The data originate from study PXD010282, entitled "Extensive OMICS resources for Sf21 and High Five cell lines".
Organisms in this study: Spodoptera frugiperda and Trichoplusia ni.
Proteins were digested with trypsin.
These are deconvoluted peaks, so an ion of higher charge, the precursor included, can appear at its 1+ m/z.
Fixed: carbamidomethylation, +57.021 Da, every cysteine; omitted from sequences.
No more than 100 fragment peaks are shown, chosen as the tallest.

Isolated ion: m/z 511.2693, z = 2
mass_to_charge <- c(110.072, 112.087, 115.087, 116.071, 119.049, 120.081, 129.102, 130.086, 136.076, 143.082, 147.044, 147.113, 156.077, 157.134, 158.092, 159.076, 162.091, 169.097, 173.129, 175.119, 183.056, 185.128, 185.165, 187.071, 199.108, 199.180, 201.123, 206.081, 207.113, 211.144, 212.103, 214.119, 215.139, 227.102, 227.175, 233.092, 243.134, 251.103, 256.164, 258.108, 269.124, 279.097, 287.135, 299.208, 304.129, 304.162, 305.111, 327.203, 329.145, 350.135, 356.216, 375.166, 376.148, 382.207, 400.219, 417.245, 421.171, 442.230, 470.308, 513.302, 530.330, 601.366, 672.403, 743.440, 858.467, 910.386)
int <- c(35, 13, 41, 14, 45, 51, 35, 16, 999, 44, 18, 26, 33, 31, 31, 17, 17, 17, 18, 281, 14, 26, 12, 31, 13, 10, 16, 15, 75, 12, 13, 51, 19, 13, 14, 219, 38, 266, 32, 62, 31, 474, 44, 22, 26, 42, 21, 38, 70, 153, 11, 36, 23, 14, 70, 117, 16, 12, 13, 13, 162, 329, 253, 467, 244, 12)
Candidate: YDAAAILER, 0.99
Modified residues: none
Formula: C45H72N12O15
Mass error: +0.0 ppm
Matched intensity: 83%
Cleavages seen: 8 of 8
Precursor neutral mass: 1020.524 Da
Residues whose order the peaks leave open: none
Peak labels: imm(Y) at 136.076; b2 at 279.097; y7 at 743.440; y5 at 601.366; y1 at 175.119; a2 at 251.103; y6 at 672.403; y8 at 858.467; y4 at 530.330; b3 at 350.135; y3 at 417.245; internal DAAA at 329.145; y3-NH3 at 400.219; internal DAA at 258.108; internal AAA at 214.119; y2-NH3 at 287.135; internal AA at 143.082; y2 at 304.162; internal AA-CO at 115.087; internal AAAI at 327.203; internal LE at 243.134; internal AAI at 256.164; internal AI-CO at 157.134; y1-NH3 at 158.092; internal DA at 187.071; internal AI at 185.128; internal LE-CO at 215.139; internal DA-CO at 159.076; b4 at 421.171; internal IL at 227.175; y4-NH3 at 513.302; imm(R-NH3) at 112.087; internal ILE at 356.216; internal IL-CO at 199.180